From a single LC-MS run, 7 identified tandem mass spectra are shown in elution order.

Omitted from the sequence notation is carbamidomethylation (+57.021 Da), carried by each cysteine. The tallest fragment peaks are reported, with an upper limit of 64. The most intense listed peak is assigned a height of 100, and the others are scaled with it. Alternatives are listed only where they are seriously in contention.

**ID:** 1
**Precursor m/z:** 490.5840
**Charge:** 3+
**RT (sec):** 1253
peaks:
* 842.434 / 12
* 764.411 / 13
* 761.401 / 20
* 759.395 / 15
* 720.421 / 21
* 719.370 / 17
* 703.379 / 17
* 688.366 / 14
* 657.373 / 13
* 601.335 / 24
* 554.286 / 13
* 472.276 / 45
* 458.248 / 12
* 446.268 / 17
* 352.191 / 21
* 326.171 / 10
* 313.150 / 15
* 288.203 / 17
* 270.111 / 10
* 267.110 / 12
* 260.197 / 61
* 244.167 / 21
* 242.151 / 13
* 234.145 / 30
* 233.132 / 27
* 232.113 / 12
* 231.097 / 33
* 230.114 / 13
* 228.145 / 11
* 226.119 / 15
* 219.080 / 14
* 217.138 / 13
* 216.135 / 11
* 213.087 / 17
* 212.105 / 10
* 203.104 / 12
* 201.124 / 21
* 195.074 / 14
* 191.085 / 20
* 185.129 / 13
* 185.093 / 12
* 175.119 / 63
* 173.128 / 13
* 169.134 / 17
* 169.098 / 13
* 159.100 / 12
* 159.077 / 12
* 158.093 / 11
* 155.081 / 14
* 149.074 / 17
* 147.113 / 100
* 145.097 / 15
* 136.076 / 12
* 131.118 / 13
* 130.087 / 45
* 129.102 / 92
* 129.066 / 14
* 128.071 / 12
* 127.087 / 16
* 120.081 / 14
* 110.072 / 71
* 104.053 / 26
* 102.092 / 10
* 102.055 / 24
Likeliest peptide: HEDRLAVTQGESK
Certainty: probable
Error: +2.1 ppm; Protein's organism: Caenorhabditis elegans
Peak identities:
- 102.055: imm(E)
- 110.072: imm(H)
- 129.102: y1-H2O
- 130.087: y1-NH3
- 147.113: y1
- 216.135: y2-H2O
- 234.145: y2
- 267.110: b2
- 458.248: y9-NH3²⁺
- 554.286: b10²⁺

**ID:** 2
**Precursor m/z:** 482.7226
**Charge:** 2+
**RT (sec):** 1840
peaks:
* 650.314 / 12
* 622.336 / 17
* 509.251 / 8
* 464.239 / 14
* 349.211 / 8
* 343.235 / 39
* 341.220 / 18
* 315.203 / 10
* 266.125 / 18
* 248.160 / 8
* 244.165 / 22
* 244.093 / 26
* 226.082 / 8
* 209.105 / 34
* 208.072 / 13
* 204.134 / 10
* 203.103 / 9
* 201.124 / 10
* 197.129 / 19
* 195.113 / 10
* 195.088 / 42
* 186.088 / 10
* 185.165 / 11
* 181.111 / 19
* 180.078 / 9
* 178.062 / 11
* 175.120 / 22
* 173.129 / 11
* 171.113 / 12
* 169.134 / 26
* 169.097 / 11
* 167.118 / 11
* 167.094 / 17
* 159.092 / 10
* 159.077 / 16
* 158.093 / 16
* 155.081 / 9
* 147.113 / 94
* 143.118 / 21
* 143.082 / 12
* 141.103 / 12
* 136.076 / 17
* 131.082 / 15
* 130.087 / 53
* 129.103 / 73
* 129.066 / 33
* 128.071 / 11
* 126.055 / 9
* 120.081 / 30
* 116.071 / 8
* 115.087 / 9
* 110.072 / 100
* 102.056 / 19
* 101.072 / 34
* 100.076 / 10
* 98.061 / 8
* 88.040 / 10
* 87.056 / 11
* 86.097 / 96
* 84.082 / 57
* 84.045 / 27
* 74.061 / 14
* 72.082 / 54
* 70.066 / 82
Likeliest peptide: AGDAWDTTK
Certainty: secure
Error: +0.9 ppm; Protein's organism: Caenorhabditis elegans
Peak identities:
- 74.061: imm(T)
- 84.082: imm(K-NH3)
- 88.040: imm(D)
- 101.072: a2
- 129.066: b2
- 129.103: y1-H2O
- 130.087: y1-NH3
- 147.113: y1
- 159.092: imm(W)
- 226.082: b3-H2O
- 244.093: b3
- 248.160: y2
- 349.211: y3
- 464.239: y4
- 650.314: y5

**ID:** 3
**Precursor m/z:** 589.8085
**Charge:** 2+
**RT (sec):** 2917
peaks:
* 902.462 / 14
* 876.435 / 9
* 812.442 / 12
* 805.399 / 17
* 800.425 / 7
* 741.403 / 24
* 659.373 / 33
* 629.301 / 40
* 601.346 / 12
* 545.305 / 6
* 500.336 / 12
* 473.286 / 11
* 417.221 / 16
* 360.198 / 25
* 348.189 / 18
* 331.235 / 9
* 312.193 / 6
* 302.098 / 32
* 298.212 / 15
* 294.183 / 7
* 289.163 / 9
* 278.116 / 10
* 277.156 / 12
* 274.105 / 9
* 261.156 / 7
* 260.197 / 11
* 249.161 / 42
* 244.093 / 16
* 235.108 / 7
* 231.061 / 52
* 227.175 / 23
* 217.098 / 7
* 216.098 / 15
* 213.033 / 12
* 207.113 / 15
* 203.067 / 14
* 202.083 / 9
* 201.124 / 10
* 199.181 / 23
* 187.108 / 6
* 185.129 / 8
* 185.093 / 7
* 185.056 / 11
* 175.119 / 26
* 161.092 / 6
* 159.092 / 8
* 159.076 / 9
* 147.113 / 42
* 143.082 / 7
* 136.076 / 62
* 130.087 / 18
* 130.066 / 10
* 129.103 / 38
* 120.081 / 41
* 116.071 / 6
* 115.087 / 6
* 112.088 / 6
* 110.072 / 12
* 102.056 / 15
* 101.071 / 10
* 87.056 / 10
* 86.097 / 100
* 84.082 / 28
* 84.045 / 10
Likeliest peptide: IYNEPTISNK
Certainty: secure
Error: +3.9 ppm; Protein's organism: Caenorhabditis elegans
Peak identities:
- 84.045: imm(E-H2O)
- 84.082: imm(K-NH3)
- 86.097: imm(L/I)
- 87.056: imm(N)
- 102.056: imm(E)
- 129.103: y1-H2O
- 130.087: y1-NH3
- 136.076: imm(Y)
- 147.113: y1
- 249.161: a2
- 261.156: y2
- 277.156: b2
- 294.183: PTI-H2O internal
- 312.193: PTI internal
- 348.189: y3
- 659.373: y6
- 902.462: y8

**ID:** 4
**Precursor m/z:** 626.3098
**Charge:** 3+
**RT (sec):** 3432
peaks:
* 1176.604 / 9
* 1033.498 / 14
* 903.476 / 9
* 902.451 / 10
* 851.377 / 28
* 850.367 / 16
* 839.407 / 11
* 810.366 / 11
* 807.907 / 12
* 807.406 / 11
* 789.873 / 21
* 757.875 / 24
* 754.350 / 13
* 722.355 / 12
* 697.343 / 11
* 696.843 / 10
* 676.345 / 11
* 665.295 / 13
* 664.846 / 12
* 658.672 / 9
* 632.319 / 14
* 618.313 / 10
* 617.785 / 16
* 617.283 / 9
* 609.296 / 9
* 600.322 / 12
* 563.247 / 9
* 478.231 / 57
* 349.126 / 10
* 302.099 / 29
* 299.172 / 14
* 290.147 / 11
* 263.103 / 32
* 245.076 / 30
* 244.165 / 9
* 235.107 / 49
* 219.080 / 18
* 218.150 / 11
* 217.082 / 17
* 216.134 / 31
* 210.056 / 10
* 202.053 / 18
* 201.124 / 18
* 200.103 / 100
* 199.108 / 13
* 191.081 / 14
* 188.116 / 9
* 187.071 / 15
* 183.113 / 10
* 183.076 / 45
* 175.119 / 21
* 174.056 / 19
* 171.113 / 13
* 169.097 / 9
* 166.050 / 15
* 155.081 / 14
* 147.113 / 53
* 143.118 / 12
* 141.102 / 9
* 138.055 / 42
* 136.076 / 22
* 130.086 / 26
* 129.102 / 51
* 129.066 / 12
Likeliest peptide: AQVADESGEEGQRLM[Oxidation]LK
Certainty: probable
Error: +4.2 ppm; Protein's organism: Caenorhabditis elegans
Peak identities:
- 129.102: y1-H2O
- 130.086: y1-NH3
- 147.113: y1
- 183.076: b2-NH3
- 200.103: b2
- 299.172: b3
- 600.322: y11-CH4SO²⁺
- 632.319: y11²⁺
- 664.846: y12-CH4SO²⁺
- 696.843: y12²⁺
- 697.343: y12²⁺ M+1
- 722.355: y13-CH4SO²⁺
- 754.350: y13²⁺
- 757.875: y14-CH4SO²⁺
- 789.873: y14²⁺
- 807.406: y15-CH4SO²⁺
- 807.907: y15-CH4SO²⁺ M+1
- 839.407: y15²⁺
- 1176.604: y10

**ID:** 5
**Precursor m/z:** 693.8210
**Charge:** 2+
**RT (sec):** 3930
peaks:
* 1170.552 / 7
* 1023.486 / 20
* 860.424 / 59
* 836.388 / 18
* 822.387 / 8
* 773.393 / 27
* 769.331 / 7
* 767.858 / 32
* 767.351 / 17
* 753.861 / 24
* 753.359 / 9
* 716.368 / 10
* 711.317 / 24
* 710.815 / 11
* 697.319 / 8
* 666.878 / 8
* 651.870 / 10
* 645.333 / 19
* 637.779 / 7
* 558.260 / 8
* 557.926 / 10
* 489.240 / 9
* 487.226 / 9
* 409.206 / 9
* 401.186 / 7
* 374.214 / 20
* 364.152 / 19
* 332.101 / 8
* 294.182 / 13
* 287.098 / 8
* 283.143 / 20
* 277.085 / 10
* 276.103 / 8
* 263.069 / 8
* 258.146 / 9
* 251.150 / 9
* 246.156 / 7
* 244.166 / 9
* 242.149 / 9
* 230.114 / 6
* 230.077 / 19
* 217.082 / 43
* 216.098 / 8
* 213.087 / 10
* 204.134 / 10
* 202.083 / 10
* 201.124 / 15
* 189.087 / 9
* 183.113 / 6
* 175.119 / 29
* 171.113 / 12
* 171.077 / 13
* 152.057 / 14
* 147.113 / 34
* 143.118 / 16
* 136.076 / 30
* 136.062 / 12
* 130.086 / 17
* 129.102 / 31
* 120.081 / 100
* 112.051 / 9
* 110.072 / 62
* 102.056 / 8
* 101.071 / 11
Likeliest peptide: TDFYSGAGVDQAR
Certainty: secure
Error: +4.5 ppm; Protein's organism: Caenorhabditis elegans
Peak identities:
- 101.071: imm(Q)
- 120.081: imm(F)
- 136.076: imm(Y)
- 175.119: y1
- 189.087: a2
- 216.098: SGA internal
- 217.082: b2
- 246.156: y2
- 364.152: b3
- 374.214: y3
- 489.240: y4
- 645.333: y6
- 716.368: y7
- 773.393: y8
- 860.424: y9
- 1023.486: y10
- 1170.552: y11

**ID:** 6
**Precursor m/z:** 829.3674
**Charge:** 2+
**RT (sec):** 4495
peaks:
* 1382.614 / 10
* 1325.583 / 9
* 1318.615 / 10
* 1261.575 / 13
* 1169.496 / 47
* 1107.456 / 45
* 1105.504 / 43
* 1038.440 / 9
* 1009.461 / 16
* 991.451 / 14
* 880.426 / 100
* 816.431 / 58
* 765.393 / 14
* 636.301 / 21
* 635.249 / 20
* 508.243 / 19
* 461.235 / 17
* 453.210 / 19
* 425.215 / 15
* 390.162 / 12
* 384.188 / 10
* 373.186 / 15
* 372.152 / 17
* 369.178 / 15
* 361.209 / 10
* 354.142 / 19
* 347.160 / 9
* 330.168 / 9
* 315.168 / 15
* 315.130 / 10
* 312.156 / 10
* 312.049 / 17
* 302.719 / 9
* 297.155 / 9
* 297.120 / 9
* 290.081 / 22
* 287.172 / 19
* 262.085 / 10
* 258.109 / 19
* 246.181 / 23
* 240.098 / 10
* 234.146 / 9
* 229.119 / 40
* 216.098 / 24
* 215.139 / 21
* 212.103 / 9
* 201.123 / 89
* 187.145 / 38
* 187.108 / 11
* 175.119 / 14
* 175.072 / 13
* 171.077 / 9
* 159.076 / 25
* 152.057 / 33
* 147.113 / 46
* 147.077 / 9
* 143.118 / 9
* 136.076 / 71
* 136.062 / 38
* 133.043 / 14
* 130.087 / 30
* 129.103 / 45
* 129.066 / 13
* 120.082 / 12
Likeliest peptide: SSTGGVCEPFQM[Oxidation]DVK
Certainty: secure
Error: +4.8 ppm; Protein's organism: Caenorhabditis elegans
Peak identities:
- 120.082: imm(F)
- 129.103: y1-H2O
- 130.087: y1-NH3
- 133.043: imm(C(cam))
- 147.077: a2
- 147.113: y1
- 175.072: b2
- 216.098: TGG internal
- 246.181: y2
- 258.109: b3-H2O
- 315.130: b4-H2O
- 315.168: TGGV internal
- 361.209: y3
- 372.152: b5-H2O
- 373.186: PFQ internal
- 390.162: b5
- 508.243: y4
- 635.249: PFQM[Oxidation]D internal
- 636.301: y5
- 816.431: y7-CH4SO
- 880.426: y7
- 991.451: y8-H2O
- 1009.461: y8
- 1105.504: y9-CH4SO
- 1169.496: y9
- 1318.615: y12-CH4SO
- 1325.583: y11
- 1382.614: y12

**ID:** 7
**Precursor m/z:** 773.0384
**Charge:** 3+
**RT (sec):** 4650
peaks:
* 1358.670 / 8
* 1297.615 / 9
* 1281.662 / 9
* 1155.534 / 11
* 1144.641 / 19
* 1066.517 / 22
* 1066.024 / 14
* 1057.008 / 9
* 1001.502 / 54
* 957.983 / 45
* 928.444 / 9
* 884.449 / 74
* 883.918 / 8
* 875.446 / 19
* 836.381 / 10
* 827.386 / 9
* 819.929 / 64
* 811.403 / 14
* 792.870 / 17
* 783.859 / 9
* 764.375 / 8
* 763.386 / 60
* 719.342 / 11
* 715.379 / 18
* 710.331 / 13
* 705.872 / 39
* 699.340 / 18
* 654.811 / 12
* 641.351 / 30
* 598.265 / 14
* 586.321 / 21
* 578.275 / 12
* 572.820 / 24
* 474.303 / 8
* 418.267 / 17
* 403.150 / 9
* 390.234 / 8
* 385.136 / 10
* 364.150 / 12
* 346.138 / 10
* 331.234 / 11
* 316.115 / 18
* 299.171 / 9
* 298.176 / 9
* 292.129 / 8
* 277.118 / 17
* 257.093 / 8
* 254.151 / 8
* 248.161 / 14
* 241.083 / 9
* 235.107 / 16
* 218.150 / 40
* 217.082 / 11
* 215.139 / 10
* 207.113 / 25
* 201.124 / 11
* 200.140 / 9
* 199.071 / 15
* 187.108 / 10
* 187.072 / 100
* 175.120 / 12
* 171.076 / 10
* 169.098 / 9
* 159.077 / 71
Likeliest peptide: GEESFEIDEHPRATTAESLAK
Certainty: secure
Error: +2.8 ppm; Protein's organism: Caenorhabditis elegans
Peak identities:
- 159.077: a2
- 187.072: b2
- 199.071: ES-H2O internal
- 200.140: y2-H2O
- 201.124: y2-NH3
- 207.113: SF-CO internal
- 217.082: ES internal
- 218.150: y2
- 235.107: SF internal
- 277.118: FE internal
- 316.115: b3
- 331.234: y3
- 346.138: ESF-H2O internal
- 364.150: ESF internal
- 385.136: b4-H2O
- 403.150: b4
- 418.267: y4
- 572.820: y11²⁺
- 641.351: y12²⁺
- 705.872: y13²⁺
- 763.386: y14²⁺
- 819.929: y15²⁺
- 875.446: y16-H2O²⁺
- 884.449: y16²⁺
- 957.983: y17²⁺
- 1001.502: y18²⁺
- 1057.008: y19-H2O²⁺
- 1066.024: y19²⁺
- 1066.517: y19²⁺ M+1
- 1144.641: y11

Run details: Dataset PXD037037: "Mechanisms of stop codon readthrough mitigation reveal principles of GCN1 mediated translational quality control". Organisms in this study: Caenorhabditis elegans and Homo sapiens. Worm lysates were used for GFP-Trap or UV-crosslinked biotinylated-probe mRNA pull-down. Bound proteins were digested on-bead with the iST kit (trypsin) and measured label-free on a Q Exactive HF. Digestion was done with trypsin. Instrument used: Q Exactive HF. Fragmentation used: HCD.